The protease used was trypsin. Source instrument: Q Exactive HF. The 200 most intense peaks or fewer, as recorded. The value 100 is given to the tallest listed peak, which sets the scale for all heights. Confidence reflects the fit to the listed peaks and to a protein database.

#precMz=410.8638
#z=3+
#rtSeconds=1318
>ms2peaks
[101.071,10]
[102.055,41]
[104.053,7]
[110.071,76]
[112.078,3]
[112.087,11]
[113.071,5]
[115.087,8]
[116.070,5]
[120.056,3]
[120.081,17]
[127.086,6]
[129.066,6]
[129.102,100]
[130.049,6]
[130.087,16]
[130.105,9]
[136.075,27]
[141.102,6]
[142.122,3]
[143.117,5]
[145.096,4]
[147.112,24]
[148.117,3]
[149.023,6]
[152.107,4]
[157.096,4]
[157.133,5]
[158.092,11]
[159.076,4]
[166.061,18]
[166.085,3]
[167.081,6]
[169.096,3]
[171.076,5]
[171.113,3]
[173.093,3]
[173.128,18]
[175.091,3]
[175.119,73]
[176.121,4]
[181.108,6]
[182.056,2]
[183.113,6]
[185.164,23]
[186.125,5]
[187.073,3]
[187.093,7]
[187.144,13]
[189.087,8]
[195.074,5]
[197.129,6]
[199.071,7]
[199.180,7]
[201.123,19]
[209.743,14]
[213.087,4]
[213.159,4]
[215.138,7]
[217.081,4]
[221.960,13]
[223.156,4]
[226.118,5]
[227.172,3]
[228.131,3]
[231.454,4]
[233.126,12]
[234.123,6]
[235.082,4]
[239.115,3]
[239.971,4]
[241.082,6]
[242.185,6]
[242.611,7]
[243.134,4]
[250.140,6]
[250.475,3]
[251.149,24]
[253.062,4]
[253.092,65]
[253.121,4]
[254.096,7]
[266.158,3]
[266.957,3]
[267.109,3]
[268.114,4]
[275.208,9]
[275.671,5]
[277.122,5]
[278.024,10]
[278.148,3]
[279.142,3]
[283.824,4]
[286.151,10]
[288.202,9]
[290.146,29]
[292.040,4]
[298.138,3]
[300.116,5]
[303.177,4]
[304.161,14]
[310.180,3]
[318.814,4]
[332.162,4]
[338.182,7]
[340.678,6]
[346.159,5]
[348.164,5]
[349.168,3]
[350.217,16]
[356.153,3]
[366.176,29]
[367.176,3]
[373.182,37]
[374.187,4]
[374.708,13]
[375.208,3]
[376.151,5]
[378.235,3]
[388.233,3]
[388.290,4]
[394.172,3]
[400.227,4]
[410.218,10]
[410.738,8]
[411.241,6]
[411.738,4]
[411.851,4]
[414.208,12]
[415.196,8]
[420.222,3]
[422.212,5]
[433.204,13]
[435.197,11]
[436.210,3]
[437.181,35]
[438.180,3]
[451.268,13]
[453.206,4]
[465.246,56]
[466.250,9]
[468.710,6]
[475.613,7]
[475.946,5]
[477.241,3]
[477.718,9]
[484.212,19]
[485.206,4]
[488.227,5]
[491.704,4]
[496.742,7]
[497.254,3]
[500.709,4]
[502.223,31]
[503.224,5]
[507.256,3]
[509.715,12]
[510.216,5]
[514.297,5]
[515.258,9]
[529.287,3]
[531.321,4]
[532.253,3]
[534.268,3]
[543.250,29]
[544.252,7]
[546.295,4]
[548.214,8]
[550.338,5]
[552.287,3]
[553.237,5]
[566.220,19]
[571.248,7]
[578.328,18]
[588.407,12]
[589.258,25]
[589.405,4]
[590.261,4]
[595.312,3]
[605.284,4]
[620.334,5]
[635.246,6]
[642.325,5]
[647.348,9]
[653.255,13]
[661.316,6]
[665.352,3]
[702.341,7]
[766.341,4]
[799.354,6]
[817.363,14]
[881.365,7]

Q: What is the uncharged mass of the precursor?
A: It comes to 1229.570 Da, via (m/z − 1.00728) × 3.

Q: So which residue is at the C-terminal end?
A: R (arginine).

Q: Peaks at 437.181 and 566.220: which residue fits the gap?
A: The interval measures 129.039 and matches glutamate (E), residue mass 129.043.

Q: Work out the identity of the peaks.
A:
- 102.055: imm. E
- 104.053: imm. M
- 110.071: imm. H
- 112.087: imm. R-NH3
- 158.092: y1-NH3
- 175.119: y1
- 176.121: y1 isotope
- 185.164: a2
- 213.159: b2
- 233.126: b4++
- 290.146: y2
- 350.217: b3
- 366.176: internal IHN[Deamidated]
- 367.176: internal IHN[Deamidated] isotope
- 373.182: y3-CH4SO
- 374.187: y3-CH4SO isotope
- 437.181: y3
- 438.180: y3 isotope
- 453.206: internal HN[Deamidated]IS
- 465.246: b4
- 466.250: b4 isotope
- 477.718: y8-CH4SO++
- 500.709: y8-H2O++
- 502.223: y4-CH4SO
- 503.224: y4-CH4SO isotope
- 509.715: y8++
- 510.216: y8++ isotope
- 548.214: y4-H2O
- 566.220: y4
- 578.328: b5
- 589.258: y5-CH4SO
- 590.261: y5-CH4SO isotope
- 635.246: y5-H2O
- 647.348: b6-H2O
- 653.255: y5
- 702.341: y6-CH4SO
- 766.341: y6
- 817.363: y7-CH4SO
- 881.365: y7

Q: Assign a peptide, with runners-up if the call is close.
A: VIHN[Deamidated]ISEM[Oxidation]DR, 99%